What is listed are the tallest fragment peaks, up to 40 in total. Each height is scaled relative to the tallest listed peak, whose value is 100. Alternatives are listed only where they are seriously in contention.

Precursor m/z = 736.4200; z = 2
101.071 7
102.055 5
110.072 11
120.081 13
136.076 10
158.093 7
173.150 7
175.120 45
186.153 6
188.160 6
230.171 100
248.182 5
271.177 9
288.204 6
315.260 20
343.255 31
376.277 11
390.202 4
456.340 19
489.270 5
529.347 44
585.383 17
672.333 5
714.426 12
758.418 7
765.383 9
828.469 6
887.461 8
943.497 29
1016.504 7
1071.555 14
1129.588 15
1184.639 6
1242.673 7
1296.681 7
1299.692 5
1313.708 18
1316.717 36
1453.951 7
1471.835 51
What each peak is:
tag ion: 230.171
precursor: 1471.835
y(1): 175.120
y(4): 529.347
b(1): 343.255
b(6): 943.497
a(1): 315.260
b(2): 456.340
b(3): 585.383
y(9): 1129.588
b(7): 1071.555
b(4): 714.426
y(2)-NH3: 271.177
y(7): 887.461
y(6): 758.418
y(1)-NH3: 158.093
imm Q: 101.071
y(8): 1016.504
b(5): 828.469
y(2): 288.204
b(8): 1184.639
imm E: 102.055
First choice: [TMT6plex]-LLEENDQLIR, high, 99%
Mods: a TMT 6/10/11-plex tag on the N-terminus; Formula: C61[13C]4H111N16[15N]O21; Precursor error: +0.6 ppm; Explained intensity: 73%; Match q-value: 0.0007; Neutral mass: 1470.825 Da; Residues whose order the peaks leave open: none

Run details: Sample: Homo sapiens. Proteins were digested with trypsin. MS instrument: Q Exactive HF-X. Charge deconvolution was applied to those fragments whose charge was readable.